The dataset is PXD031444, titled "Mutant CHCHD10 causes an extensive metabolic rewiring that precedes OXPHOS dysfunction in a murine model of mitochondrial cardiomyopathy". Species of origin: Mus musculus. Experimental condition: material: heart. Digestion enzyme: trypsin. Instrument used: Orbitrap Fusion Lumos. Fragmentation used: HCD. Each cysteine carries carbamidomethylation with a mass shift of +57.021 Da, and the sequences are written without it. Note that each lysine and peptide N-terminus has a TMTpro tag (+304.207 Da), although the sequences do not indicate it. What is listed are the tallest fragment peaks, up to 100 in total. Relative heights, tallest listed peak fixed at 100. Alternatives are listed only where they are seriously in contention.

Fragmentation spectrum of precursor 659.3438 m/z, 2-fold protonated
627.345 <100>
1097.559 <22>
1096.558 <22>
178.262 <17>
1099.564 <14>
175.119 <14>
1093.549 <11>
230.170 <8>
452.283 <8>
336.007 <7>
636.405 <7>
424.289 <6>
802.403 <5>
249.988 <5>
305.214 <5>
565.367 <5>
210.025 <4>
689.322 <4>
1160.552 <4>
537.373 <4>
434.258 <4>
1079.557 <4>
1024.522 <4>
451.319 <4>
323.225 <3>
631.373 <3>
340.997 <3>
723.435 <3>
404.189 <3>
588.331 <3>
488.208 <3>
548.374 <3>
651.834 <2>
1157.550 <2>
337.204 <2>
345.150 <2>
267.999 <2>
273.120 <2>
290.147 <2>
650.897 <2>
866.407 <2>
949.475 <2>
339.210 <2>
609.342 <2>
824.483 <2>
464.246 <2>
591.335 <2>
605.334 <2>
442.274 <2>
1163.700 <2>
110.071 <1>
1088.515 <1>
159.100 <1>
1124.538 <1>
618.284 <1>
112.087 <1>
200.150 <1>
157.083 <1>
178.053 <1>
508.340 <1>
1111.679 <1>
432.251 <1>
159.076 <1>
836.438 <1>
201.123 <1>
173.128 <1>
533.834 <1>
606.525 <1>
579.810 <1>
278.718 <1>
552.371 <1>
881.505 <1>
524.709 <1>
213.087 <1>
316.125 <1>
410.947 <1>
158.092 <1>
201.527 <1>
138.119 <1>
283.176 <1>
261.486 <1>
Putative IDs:
  FIASTGM[+15.9949]DR [probable, 90%]
Modifications: oxidation on M7; Formula: C50[13C]7H93N13[15N]2O18S; Precursor mass error: +0.8 ppm; Matched intensity: 45%; Bonds covered: 8 of 8; Protein's organism: Mus musculus; Precursor neutral mass: 1316.673 Da; Residues the ladder does not order: none
Marked peaks: precursor-64^2 at 627.35 | y1 at 175.12 | b1 at 452.28 | b3 at 636.41 | a1 at 424.29 | y8-64 at 802.40 | intact tag at 305.21 | b2 at 565.37 | y7-64 at 689.32 | a2 at 537.37 | b4 at 723.44 | y2-17 at 273.12 | y2 at 290.15 | y8 at 866.41 | b5 at 824.48 | y6-64 at 618.28 | imm R-17 at 112.09 | b6 at 881.51 | y1-17 at 158.09